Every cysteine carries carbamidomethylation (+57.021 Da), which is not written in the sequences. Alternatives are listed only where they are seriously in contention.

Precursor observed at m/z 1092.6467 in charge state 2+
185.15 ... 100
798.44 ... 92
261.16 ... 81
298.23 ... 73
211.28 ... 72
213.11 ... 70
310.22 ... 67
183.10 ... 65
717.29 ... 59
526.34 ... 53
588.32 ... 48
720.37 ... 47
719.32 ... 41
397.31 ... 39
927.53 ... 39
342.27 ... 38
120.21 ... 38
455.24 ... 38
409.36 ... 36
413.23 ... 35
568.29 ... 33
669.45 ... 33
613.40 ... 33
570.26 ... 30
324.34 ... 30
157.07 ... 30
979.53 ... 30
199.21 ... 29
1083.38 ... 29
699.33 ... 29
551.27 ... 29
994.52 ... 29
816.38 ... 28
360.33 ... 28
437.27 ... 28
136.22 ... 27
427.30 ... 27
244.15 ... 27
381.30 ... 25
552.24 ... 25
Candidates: {"LLPLIHALESQGVVIQLANR": "weak"}
Fragment assignments:
185.15 ... 100 <?>
798.44 ... 92 <?>
261.16 ... 81 <?>
298.23 ... 73 <?>
211.28 ... 72 <?>
213.11 ... 70 <?>
310.22 ... 67 <?>
183.10 ... 65 <?>
717.29 ... 59 <?>
526.34 ... 53 <?>
588.32 ... 48 <?>
720.37 ... 47 <?>
719.32 ... 41 <?>
397.31 ... 39 <?>
927.53 ... 39 <?>
342.27 ... 38 <y3-H2O>
120.21 ... 38 <?>
455.24 ... 38 <y4-H2O>
409.36 ... 36 <?>
413.23 ... 35 <?>
568.29 ... 33 <?>
669.45 ... 33 <b6-H2O>
613.40 ... 33 <?>
570.26 ... 30 <?>
324.34 ... 30 <b3>
157.07 ... 30 <y1-H2O>
979.53 ... 30 <y18(2+)>
199.21 ... 29 <a2>
1083.38 ... 29 <precursor-H2O(2+)>
699.33 ... 29 <?>
551.27 ... 29 <?>
994.52 ... 29 <?>
816.38 ... 28 <?>
360.33 ... 28 <y3>
437.27 ... 28 <b4>
136.22 ... 27 <?>
427.30 ... 27 <?>
244.15 ... 27 <?>
381.30 ... 25 <?>
552.24 ... 25 <?>

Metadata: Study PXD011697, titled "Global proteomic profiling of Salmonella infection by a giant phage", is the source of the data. Experimental condition: organism: Salmonella enterica serovar Typhimurium; material: cells; medium: M9CA medium with glucose. The protease used was trypsin. The mass spectrometer used for acquisition was Orbitrap Fusion Lumos. Fragment m/z values are accurate only to about 0.5.